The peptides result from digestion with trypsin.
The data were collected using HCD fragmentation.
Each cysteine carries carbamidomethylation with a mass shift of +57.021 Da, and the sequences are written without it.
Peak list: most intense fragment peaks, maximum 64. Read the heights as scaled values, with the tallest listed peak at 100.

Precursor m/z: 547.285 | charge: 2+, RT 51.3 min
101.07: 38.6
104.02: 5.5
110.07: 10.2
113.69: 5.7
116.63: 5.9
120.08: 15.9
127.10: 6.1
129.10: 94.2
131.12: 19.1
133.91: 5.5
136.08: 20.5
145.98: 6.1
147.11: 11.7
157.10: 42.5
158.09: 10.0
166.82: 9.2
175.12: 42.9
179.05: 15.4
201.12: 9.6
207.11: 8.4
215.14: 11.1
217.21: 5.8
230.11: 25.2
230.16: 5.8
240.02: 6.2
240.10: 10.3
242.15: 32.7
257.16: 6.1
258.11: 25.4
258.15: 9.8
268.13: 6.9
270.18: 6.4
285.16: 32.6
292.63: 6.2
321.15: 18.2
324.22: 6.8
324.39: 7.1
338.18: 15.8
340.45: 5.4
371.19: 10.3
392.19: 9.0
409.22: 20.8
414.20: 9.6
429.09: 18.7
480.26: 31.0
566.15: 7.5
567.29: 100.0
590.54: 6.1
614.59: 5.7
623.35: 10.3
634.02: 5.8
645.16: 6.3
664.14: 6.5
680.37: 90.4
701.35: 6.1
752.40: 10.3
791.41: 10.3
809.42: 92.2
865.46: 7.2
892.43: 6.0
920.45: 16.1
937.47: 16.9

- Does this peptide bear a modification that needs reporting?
  Yes, list carbamylation on the N-terminus.

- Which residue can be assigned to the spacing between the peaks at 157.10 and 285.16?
  The separation is 128.06, consistent with glutamine (Q) at residue mass 128.06.

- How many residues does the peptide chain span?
  9 amino acid residues.

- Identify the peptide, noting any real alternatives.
  #1 [+43.0058]-LQELSAAYR	firm

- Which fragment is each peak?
  - 101.07: imm(Q)
- 129.10: a1
- 136.08: imm(Y)
- 157.10: b1
- 158.09: y1-17
- 175.12: y1
- 201.12: int(LS)
- 230.11: int(SAA)
- 240.10: int(QE-18)
- 257.16: a2
- 258.11: int(QE)
- 268.13: b2-17
- 285.16: b2
- 321.15: y2-17
- 338.18: y2
- 371.19: int(QEL)
- 392.19: y3-17
- 409.22: y3
- 414.20: b3
- 480.26: y4
- 567.29: y5
- 680.37: y6
- 791.41: y7-18
- 809.42: y7
- 920.45: y8-17
- 937.47: y8